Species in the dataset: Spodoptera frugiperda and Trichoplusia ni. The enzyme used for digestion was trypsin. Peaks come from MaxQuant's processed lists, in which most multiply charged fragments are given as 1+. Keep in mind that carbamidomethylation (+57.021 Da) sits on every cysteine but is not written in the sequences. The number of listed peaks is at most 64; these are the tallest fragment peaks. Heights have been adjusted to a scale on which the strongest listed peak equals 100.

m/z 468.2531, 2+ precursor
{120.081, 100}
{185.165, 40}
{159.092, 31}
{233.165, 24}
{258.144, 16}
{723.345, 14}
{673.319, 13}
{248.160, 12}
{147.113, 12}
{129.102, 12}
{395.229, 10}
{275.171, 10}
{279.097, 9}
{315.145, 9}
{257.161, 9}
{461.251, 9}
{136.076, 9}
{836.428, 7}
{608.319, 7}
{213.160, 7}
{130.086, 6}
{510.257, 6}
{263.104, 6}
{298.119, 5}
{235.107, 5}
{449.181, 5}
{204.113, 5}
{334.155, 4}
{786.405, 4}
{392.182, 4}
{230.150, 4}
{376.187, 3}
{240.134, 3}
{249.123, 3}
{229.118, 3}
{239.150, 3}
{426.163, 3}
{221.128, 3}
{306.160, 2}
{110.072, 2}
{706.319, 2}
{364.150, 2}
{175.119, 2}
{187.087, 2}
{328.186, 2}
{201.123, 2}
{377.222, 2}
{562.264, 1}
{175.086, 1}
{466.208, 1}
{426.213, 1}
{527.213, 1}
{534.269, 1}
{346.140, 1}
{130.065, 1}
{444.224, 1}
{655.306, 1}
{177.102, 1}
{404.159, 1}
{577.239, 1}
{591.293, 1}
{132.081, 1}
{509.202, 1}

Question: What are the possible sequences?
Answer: VLDFWQK (prob. 99%)

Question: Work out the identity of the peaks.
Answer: 147.113 = y1, 275.171 = y2, 461.251 = y3, 608.319 = y4, 723.345 = y5, 836.428 = y6, 213.160 = b2, 328.186 = b3, 129.102 = y1-H2O, 130.086 = y1-NH3, 257.161 = y2-H2O, 258.144 = y2-NH3, 444.224 = y3-NH3, 591.293 = y4-NH3, 706.319 = y5-NH3, 185.165 = a2, 201.123 = internal LD-CO, 229.118 = internal LD, 235.107 = internal DF-CO, 263.104 = internal DF, 306.160 = internal FW-CO, 315.145 = internal WQ, 334.155 = internal FW, 376.187 = internal LDF, 449.181 = internal DFW, 562.264 = internal LDFW, 577.239 = internal DFWQ, 120.081 = imm(F), 159.092 = imm(W)

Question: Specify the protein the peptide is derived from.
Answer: Glutathione peroxidase (SFRICE_010899, A0A2H1VS44, Spodoptera frugiperda), residues 122 to 128 (not unique: other genes encoding it, 1).

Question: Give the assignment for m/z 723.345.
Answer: The signal at m/z 723.345 is annotated y5: the last 5 residues (DFWQK), charge 1+.

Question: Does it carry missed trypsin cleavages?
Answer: None were missed.

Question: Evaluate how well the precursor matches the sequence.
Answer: The calculated value is m/z 468.2529, and the resulting error is +0.4 ppm.